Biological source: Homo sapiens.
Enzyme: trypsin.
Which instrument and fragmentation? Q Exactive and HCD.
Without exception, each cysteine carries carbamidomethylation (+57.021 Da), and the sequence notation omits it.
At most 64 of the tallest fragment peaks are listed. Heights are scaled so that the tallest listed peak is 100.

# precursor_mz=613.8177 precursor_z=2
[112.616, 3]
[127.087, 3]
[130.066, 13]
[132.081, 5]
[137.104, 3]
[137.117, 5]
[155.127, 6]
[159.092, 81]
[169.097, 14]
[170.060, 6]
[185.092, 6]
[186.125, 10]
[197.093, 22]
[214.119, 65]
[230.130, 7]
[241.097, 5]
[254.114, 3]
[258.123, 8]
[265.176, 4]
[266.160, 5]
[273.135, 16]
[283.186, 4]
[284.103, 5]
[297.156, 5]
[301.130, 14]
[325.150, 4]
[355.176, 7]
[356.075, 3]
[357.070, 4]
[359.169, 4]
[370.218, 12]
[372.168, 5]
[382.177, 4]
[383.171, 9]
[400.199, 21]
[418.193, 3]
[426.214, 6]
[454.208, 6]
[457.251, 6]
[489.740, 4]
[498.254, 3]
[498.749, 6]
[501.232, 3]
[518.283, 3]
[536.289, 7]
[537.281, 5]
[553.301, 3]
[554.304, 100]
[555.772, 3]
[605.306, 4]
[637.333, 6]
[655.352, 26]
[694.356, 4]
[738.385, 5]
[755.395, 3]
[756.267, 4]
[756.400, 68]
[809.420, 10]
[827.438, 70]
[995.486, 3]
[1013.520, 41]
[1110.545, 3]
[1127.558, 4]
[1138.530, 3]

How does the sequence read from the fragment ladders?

Precursor: m/z 613.8177; charge: 2+; neutral mass: 1225.621 Da.

y ladder as read from the C-terminus, with water plus a proton (19.018) as the base:
y1 155.127: +136.109 = K(+8.01)
y2 283.186: +128.059 = Q
y3 370.218: +87.032 = S
y4 457.251: +87.033 = S
y5 554.304: +97.053 = P
y6 655.352: +101.048 = T
y7 756.400: +101.048 = T
y8 827.438: +71.038 = A
y9 1013.520: +186.082 = W
y10 1127.558: +114.038 = N
Taking the last y ion from MH+ leaves 99.07 = V

With a proton (1.007) as the starting point, the b ladder from the N-terminus reads:
b2 214.119: +213.112 = a gap consistent with G + R, or N + V
b3 400.199: +186.080 = W

Match = VNWATTPSSQK[Label:13C(6)15N(2)], mass (calc.) = 1225.618 Da.

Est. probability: 99%
Peaks accounted for: 137.117 y1-18, 155.127 y1, 159.092 W immonium, 185.092 int. PS, 186.125 a2, 197.093 b2-17, 214.119 b2, 230.130 int. WA-28, 258.123 int. WA, 265.176 y2-18, 266.160 y2-17, 273.135 int. NW-28, 283.186 y2, 301.130 int. NW, 370.218 y3, 372.168 int. NWA, 383.171 b3-17, 400.199 b3, 454.208 b4-17, 457.251 y4, 498.254 y9-18^2, 498.749 y9-17^2, 536.289 y5-18, 537.281 y5-17, 554.304 y5, 555.772 y10-17^2, 605.306 p-17^2, 655.352 y6, 738.385 y7-18, 756.400 y7, 809.420 y8-18, 827.438 y8, 1013.520 y9, 1127.558 y10